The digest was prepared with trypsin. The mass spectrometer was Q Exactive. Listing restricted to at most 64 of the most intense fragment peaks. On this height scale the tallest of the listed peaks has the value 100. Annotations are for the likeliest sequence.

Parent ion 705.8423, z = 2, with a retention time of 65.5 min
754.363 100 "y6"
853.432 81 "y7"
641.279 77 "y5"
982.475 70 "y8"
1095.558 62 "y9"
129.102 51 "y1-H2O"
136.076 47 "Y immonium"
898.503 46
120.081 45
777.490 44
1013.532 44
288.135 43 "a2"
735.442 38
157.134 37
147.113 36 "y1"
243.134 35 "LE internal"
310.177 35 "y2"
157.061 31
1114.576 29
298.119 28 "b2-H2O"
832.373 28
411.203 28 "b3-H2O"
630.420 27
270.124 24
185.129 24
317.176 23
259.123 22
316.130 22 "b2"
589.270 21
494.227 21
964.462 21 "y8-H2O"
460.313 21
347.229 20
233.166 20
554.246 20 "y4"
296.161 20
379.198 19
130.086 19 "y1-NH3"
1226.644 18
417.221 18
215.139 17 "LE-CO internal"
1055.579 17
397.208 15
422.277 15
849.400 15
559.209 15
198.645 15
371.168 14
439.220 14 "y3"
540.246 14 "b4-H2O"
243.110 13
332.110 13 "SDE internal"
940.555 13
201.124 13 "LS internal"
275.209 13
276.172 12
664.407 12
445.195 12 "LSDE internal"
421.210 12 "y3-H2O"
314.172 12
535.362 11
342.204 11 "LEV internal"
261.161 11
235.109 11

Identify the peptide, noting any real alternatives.
EWLEVLSDEYK
Confidence: very high
Further peaks fit a co-eluting peptide: LAGNDYFGIISIK/2 at m/z 705.89, with b2 185.13, y3 347.23, y4 460.31, y6 630.42, y7 777.49, y8 940.56, y9 1055.58, y11 1226.64